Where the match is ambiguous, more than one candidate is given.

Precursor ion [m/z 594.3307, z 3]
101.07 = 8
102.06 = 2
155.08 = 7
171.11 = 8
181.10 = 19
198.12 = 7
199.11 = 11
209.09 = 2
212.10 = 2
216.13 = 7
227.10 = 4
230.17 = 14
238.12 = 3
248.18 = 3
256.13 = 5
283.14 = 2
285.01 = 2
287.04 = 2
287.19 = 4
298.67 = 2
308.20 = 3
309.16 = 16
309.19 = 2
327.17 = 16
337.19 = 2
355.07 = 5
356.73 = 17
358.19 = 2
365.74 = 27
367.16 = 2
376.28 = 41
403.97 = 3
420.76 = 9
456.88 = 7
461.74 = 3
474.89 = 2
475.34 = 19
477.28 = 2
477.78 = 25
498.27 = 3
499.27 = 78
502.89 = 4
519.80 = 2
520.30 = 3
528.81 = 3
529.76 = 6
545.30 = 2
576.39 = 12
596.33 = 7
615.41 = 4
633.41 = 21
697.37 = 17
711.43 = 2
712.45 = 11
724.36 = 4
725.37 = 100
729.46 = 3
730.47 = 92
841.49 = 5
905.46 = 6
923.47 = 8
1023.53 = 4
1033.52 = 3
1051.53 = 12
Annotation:
| m/z | ion |
|---|---|
| 101.07 | imm. Q |
| 102.06 | imm. E |
| 155.08 | int. PG |
| 171.11 | int. PT-CO |
| 181.10 | int. PT-H2O |
| 199.11 | int. PT |
| 209.09 | int. PE-H2O |
| 227.10 | int. PE |
| 230.17 | intact tag |
| 238.12 | int. PGT-H2O |
| 256.13 | int. PGT |
| 283.14 | int. QPG |
| 287.19 | b1 |
| 308.20 | y4-H2O++ |
| 309.16 | int. PTQ-H2O |
| 327.17 | int. PTQ |
| 356.73 | y5-H2O++ |
| 365.74 | y5++ |
| 376.28 | y1 |
| 420.76 | y6-H2O++ |
| 475.34 | y2 |
| 499.27 | b3 |
| 520.30 | y8-NH3++ |
| 528.81 | y8++ |
| 576.39 | y3 |
| 596.33 | b4 |
| 615.41 | y4-H2O |
| 633.41 | y4 |
| 697.37 | a5 |
| 712.45 | y5-H2O |
| 725.37 | b5 |
| 730.47 | y5 |
| 841.49 | y6-NH3 |
| 905.46 | b7-H2O |
| 923.47 | b7 |
| 1023.53 | a8 |
| 1033.52 | b8-H2O |
| 1051.53 | b8 |
Best match: [+229.1629]-GPDPEPTQPGTVK[+229.1629]
Reliability: near certain
Molecular formula: C73[13C]8H131N17[15N]2O25 | Calculated monoisotopic mass: 1779.9773 Da | Matched intensity: 85% | Bond coverage: 10 of 12 | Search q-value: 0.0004 | Source protein: Neural cell adhesion molecule 1 (Ncam1, P13595) | Residues whose order the peaks leave open: P2-D3, P6-T7

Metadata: This one is from Mus musculus. The sample: material: brain; tmt mix: wobbler and wild type; fraction: 5. The enzyme used for digestion was trypsin. Source instrument: Q Exactive.